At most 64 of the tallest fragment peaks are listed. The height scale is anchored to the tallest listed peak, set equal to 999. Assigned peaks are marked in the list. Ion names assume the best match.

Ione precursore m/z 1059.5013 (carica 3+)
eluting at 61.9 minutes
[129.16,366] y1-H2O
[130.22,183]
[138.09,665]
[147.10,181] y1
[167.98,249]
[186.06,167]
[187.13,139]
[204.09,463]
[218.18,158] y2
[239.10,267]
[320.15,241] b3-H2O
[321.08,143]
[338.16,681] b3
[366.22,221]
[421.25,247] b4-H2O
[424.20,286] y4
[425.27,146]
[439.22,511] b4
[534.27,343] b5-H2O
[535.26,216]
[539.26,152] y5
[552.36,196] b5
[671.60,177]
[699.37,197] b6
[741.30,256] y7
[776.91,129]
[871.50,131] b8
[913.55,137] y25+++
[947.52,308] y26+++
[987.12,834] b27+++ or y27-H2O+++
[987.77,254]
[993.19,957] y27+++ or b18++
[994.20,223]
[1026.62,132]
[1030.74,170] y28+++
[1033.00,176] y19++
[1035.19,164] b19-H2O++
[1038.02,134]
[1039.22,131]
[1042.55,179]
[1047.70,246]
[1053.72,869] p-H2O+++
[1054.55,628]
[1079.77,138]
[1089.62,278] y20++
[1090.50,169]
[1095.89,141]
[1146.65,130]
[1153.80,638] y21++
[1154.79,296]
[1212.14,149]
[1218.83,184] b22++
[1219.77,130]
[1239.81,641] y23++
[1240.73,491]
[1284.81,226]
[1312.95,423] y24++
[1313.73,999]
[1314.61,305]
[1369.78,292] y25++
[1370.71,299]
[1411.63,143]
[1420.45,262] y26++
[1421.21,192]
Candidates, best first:
  SLHTLFGDKLCTVATLRETYGEMADCCAK (confidence 0.99)
Modifications: none
Elemental formula: C135H218N36O44S4
Theoretical neutral mass: 3175.4810 Da
Error: +0.3 ppm
Explained intensity: 54%
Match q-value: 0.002
Protein match: Albumin (ALB, P02768)
Neutral mass: 3175.482 Da
Order not fixed by the main ion series: L2-H3, G7-D8, C11-E22, M23-A24

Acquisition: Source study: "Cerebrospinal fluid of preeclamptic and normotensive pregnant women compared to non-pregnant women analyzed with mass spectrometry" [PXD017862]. Sample organism: Homo sapiens. Recorded for this sample: material: cerebrospinal fluid; clinical group: non-pregnant. Proteins were digested with trypsin. The peptide ions were fragmented by HCD; the mass spectrometer was Orbitrap Fusion Lumos. Expect fragment mass errors of up to 0.5 m/z.